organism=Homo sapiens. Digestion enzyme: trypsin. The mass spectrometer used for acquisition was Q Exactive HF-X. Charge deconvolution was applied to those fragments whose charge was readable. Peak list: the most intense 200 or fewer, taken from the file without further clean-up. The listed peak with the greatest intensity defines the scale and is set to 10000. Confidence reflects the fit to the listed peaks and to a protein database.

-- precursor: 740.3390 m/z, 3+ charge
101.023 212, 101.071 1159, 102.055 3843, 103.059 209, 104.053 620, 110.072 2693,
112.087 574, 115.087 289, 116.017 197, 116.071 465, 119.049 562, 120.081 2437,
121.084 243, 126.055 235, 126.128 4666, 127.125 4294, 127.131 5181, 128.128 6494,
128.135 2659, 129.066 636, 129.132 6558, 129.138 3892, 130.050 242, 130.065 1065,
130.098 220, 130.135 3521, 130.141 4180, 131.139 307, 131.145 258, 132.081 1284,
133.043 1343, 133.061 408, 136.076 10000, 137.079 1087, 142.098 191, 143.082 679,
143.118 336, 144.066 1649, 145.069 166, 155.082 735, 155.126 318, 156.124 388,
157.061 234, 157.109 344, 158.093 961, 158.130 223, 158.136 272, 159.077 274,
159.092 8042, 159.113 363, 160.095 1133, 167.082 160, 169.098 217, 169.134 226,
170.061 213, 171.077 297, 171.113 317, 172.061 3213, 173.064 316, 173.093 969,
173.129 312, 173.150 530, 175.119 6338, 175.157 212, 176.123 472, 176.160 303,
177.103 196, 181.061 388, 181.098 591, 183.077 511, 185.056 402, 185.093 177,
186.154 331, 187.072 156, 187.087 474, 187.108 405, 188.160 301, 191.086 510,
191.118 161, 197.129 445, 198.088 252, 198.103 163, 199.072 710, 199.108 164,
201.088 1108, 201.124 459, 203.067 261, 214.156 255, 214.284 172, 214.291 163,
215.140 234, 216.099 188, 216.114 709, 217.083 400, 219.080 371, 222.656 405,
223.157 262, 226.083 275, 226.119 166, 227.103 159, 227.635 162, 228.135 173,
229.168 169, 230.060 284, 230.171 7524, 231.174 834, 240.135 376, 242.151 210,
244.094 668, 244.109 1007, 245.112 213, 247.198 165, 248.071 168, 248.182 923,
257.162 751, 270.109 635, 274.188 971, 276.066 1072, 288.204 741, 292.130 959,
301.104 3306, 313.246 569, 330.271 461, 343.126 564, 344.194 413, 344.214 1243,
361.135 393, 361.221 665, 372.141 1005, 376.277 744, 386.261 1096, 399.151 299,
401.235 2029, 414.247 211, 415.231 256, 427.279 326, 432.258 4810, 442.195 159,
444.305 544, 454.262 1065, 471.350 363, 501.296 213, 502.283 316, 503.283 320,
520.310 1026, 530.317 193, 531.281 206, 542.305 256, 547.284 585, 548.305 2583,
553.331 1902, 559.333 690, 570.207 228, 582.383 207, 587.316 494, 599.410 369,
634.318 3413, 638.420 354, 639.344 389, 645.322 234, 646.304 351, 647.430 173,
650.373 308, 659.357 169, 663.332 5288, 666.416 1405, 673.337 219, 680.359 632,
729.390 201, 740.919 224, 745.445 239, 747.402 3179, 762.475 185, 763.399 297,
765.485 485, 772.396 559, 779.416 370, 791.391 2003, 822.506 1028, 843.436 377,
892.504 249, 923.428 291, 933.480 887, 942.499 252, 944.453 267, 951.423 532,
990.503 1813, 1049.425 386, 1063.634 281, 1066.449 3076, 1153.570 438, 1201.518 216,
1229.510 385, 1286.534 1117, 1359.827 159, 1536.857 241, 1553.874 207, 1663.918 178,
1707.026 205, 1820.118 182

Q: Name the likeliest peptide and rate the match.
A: (tmt)-NGFDQC(cam)DYGWLSDASVR
Confidence in the match: 99%
Could also be: none in contention

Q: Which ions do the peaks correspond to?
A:
| m/z | ion |
|---|---|
| 136.076 | imm Y |
| 159.092 | imm W |
| 230.171 | intact tag |
| 129.132 | reporter |
| 128.128 | reporter |
| 175.119 | y1 |
| 663.332 | b4 |
| 127.131 | reporter |
| 432.258 | y4 |
| 126.128 | reporter |
| 127.125 | reporter |
| 130.141 | reporter |
| 129.138 | reporter |
| 130.135 | reporter |
| 634.318 | y6 |
| 747.402 | y7 |
| 1066.449 | b7 |
| 128.135 | reporter |
| 548.305 | b3 |
| 120.081 | imm F |
| 401.235 | b2 |
| 791.391 | b5 |
| 990.503 | y9 |
| 133.043 | imm C(cam) |
| 344.214 | b1 |
| 101.071 | imm Q |
| 160.095 | imm W isotope |
| 1286.534 | b9 |
| 137.079 | imm Y isotope |
| 276.066 | int(C(cam)D) |
| 520.310 | a3 |
| 244.109 | int(GW) |
| 274.188 | y2 |
| 158.093 | y1-NH3 |
| 933.480 | y8 |
| 231.174 | intact tag isotope |
| 257.162 | y2-NH3 |
| 216.114 | int(GW-CO) |
| 244.094 | int(DQ) |
| 361.221 | y3 |
| 547.284 | y5 |
| 112.087 | imm R-NH3 |
| 951.423 | b6 |
| 176.123 | y1 isotope |
| 201.124 | int(LS) |
| 1153.570 | y10 |
| 344.194 | y3-NH3 |
| 187.108 | int(SV) |
| 185.056 | int(SD-H2O) |
| 361.135 | int(SDAS) |
| 1049.425 | b7-NH3 |
| 1229.510 | b8 |
| 159.113 | int(SV-CO) |
| 646.304 | b4-NH3 |
| 157.109 | y1-H2O |
| 173.129 | int(LS-CO) |
| 131.139 | reporter |
| 763.399 | a5 |
| 923.428 | a6 |
| 159.077 | int(AS) |
| 203.067 | int(SD) |
| 131.145 | reporter |
| 415.231 | y4-NH3 |
| 121.084 | imm F isotope |
| 645.322 | b4-H2O |
| 169.098 | int(SV-H2O) |
| 1201.518 | a8 |
| 245.112 | int(GW) isotope |
| 414.247 | y4-H2O |
| 531.281 | b3-NH3 |
| 729.390 | y7-H2O |
| 216.099 | int(DQ-CO) |
| 248.071 | int(C(cam)D-CO) |
| 187.072 | int(DA) |

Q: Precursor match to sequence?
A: The calculated m/z is 740.3390, so the error is 0.0 ppm.

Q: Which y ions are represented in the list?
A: y1, y2, y3, y4, y5, y6, y7, y8, y9 and y10.